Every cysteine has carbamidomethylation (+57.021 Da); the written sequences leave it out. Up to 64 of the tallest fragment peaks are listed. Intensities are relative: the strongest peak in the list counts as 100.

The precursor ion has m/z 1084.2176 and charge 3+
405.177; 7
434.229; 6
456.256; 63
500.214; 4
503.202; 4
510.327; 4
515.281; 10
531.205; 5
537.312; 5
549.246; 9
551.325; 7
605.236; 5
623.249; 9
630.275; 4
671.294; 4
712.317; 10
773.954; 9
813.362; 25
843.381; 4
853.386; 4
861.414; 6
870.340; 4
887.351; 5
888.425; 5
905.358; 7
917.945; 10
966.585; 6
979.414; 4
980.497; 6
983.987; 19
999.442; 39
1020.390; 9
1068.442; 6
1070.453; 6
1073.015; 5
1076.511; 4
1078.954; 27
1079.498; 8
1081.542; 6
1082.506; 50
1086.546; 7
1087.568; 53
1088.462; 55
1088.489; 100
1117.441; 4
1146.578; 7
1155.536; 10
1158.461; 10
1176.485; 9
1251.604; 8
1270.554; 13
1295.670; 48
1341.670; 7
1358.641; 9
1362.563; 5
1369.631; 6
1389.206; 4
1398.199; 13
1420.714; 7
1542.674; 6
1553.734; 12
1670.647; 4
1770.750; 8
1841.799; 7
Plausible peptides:
1. SQSGPVDATTSSSPLSDSPSGNLISPVLIPPSR | low, 60%
Measured neutral mass: 3249.631 Da
Annotated peaks:
405.177; 7 "?"
434.229; 6 "?"
456.256; 63 "y_4"
500.214; 4 "?"
503.202; 4 "?"
510.327; 4 "?"
515.281; 10 "?"
531.205; 5 "?"
537.312; 5 "?"
549.246; 9 "?"
551.325; 7 "y_5-H2O"
605.236; 5 "?"
623.249; 9 "?"
630.275; 4 "?"
671.294; 4 "b_7"
712.317; 10 "?"
773.954; 9 "y_15++"
813.362; 25 "?"
843.381; 4 "b_9"
853.386; 4 "?"
861.414; 6 "?"
870.340; 4 "?"
887.351; 5 "?"
888.425; 5 "?"
905.358; 7 "?"
917.945; 10 "?"
966.585; 6 "?"
979.414; 4 "?"
980.497; 6 "?"
983.987; 19 "?"
999.442; 39 "?"
1020.390; 9 "?"
1068.442; 6 "?"
1070.453; 6 "?"
1073.015; 5 "?"
1076.511; 4 "?"
1078.954; 27 "?"
1079.498; 8 "?"
1081.542; 6 "?"
1082.506; 50 "?"
1086.546; 7 "?"
1087.568; 53 "?"
1088.462; 55 "?"
1088.489; 100 "?"
1117.441; 4 "?"
1146.578; 7 "?"
1155.536; 10 "?"
1158.461; 10 "?"
1176.485; 9 "?"
1251.604; 8 "?"
1270.554; 13 "?"
1295.670; 48 "?"
1341.670; 7 "?"
1358.641; 9 "?"
1362.563; 5 "?"
1369.631; 6 "?"
1389.206; 4 "y_28-NH3++"
1398.199; 13 "?"
1420.714; 7 "?"
1542.674; 6 "?"
1553.734; 12 "?"
1670.647; 4 "?"
1770.750; 8 "?"
1841.799; 7 "?"

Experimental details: This sample is of Arabidopsis thaliana origin. The protein sample was treated with trypsin for digestion. Tandem mass spectra were obtained on maXis.